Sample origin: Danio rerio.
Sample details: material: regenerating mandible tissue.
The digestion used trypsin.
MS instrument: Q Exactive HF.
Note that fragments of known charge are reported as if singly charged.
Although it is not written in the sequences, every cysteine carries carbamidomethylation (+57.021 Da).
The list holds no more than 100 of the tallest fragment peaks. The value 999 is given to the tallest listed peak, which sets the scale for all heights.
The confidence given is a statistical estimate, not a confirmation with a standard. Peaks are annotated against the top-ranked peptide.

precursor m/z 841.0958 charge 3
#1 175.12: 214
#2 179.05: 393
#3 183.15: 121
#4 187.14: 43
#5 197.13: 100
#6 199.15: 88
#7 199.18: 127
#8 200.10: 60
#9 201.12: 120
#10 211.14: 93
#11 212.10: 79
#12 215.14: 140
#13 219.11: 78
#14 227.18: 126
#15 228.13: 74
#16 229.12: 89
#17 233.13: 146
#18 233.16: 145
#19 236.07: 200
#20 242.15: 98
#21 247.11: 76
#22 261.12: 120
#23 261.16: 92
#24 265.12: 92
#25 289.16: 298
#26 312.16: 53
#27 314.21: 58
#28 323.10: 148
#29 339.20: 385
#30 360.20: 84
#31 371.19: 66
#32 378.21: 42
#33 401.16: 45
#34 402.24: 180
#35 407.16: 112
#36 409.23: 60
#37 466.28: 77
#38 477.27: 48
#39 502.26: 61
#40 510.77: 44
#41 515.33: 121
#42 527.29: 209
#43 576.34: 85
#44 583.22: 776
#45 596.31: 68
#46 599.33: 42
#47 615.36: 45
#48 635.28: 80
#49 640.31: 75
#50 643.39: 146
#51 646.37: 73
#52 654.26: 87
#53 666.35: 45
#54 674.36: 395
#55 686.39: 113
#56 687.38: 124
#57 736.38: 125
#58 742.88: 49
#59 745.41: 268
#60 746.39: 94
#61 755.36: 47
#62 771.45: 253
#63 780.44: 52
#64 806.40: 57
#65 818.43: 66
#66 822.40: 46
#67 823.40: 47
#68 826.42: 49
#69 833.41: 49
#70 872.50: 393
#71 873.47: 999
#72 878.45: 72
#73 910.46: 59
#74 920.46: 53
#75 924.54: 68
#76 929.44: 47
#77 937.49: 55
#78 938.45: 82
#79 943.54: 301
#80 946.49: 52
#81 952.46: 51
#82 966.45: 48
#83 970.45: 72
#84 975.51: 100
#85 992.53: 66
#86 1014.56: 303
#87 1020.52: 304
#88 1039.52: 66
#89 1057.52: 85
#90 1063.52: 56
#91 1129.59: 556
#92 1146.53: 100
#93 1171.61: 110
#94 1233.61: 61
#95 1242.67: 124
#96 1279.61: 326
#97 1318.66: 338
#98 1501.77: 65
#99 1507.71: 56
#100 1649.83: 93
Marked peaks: y(1) = 175.12; y(2) = 289.16; y(3) = 402.24; y(4) = 515.33; y(5) = 643.39; y(6) = 771.45; y(7) = 872.50; y(8) = 943.54; y(9) = 1014.56; y(10) = 1129.59; y(11) = 1242.67; y(14) = 1501.77; b(5) = 527.29; b(6) = 674.36; b(7) = 745.41; b(8) = 873.47; b(9) = 1020.52; b(9)^2 = 510.77; b(12) = 1279.61; b(12)^2 = 640.31; b(14) = 1507.71; y(14)-NH3^2 = 742.88; b(9)-NH3^2 = 502.26; a(6) = 646.37; internal-LL-CO = 199.18; internal-AQ = 200.10; internal-EV-CO = 201.12; internal-AF = 219.11; internal-LL = 227.18; internal-LN = 228.13; internal-EV = 229.12; internal-QL = 242.15; internal-EVAA = 371.19; internal-FGSD = 407.16
Plausible peptides:
- REVAAFAQFGSDLDAATQQLLNR	confident, 99%
Modifications: none | Calculated monoisotopic mass: 2520.2721 Da | Matched intensity: 50% | Bonds covered: 16 of 22 | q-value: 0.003 | Protein match: ATP synthase subunit alpha (atp5fa1, Q08BA1) | Protein's organism: Danio rerio | Specificity: one end was not made by the enzyme | Residues the ladder does not order: R1-A5, G10-D12